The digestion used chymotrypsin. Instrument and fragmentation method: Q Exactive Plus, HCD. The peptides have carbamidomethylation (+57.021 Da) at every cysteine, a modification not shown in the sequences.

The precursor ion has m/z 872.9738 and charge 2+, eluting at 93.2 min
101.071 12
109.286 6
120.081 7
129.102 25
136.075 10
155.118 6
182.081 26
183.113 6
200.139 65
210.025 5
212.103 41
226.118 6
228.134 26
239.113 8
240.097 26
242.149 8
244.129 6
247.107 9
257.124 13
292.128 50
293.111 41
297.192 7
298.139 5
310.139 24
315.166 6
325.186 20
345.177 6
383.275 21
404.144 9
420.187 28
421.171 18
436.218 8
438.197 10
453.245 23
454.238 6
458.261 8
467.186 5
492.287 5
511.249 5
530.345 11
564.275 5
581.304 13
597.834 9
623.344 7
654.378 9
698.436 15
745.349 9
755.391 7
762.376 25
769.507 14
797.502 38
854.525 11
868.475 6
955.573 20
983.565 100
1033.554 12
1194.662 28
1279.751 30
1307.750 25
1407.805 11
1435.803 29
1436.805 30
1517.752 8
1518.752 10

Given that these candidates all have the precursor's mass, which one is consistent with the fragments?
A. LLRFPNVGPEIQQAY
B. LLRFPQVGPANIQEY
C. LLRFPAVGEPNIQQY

LLRFPAVGEPNIQQY, choice C. In terms of matched b and y ions, the counts are 4 for A, 5 for B and 16 for C.

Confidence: 99%
Fragment ions:
ion	m/z
immonium Q	101.071
immonium F	120.081
immonium Y	136.075
y1	182.081
internal-NI-CO	200.139
internal-PN	212.103
internal-NI	228.134
internal-IQ	242.149
internal-QQ	257.124
y2-H2O	292.128
y2-NH3	293.111
y2	310.139
internal-PNI	325.186
b3	383.275
y3-H2O	420.187
y3-NH3	421.171
y3	438.197
internal-PNIQ	453.245
b9++	492.287
b4	530.345
internal-PNIQQ	581.304
b11++	597.834
b12++	654.378
b6	698.436
y6-NH3	745.349
y6	762.376
a7	769.507
b7	797.502
b8	854.525
a9	955.573
b9	983.565
b11	1194.662
a12	1279.751
b12	1307.750
a13	1407.805
b13	1435.803
b13 iso1	1436.805